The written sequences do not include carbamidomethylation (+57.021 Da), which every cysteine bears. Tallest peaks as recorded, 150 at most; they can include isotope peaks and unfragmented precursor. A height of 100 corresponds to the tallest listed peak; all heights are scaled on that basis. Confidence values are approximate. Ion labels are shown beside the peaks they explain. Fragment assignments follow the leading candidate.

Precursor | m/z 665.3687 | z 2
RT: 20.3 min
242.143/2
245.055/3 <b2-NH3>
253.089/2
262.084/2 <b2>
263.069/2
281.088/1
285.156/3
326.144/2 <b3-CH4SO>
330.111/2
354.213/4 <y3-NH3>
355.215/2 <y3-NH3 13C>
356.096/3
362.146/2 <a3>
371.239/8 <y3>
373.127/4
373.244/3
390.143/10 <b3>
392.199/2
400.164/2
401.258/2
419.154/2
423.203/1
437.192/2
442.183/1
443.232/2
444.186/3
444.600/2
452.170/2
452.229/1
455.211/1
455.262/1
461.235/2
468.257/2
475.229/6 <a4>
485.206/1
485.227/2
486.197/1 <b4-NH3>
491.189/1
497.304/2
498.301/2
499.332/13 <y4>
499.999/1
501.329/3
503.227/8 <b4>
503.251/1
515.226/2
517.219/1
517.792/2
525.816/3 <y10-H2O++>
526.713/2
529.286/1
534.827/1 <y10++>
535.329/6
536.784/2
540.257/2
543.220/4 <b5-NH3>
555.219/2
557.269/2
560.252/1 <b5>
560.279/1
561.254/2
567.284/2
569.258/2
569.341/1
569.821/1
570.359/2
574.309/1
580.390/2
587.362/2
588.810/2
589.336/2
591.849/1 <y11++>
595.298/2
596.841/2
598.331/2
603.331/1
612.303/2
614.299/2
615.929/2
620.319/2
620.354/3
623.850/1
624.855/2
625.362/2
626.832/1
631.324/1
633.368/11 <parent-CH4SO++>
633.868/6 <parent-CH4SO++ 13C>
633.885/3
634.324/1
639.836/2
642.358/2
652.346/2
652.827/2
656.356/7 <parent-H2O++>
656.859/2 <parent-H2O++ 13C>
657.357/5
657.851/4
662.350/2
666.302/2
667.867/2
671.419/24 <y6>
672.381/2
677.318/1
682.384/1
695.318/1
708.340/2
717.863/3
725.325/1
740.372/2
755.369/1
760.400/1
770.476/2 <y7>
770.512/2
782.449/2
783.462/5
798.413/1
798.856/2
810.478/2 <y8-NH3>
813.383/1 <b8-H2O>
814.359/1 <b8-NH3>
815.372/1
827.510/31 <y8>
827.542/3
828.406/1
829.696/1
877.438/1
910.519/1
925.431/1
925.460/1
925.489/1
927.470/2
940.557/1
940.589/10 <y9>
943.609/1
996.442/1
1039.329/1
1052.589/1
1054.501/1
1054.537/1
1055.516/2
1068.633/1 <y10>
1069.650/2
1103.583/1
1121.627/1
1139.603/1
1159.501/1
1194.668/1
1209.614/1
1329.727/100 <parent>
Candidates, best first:
  M(+15.99)NQLGVTAKPVR, 0.99
Elemental formula: C56H100N18O17S
Precursor error: -0.5 ppm
Explained intensity: 55%
Bonds covered: 8 of 11
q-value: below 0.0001
Protein: D-xylose 1-dehydrogenase (CCNA_03279, A0A0H3CBY5)
Position in protein: 52-63
Neutral mass: 1328.723 Da
Residues whose order the peaks leave open: T7-A8, P10-R12

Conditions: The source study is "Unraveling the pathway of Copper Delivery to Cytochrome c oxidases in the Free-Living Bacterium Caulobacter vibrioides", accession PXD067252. Sampled organism(s): Caulobacter vibrioides NA1000. Sample details: strain: NA1000; material: whole cells. The digest was prepared with trypsin. Spectra were acquired on timsTOF Pro.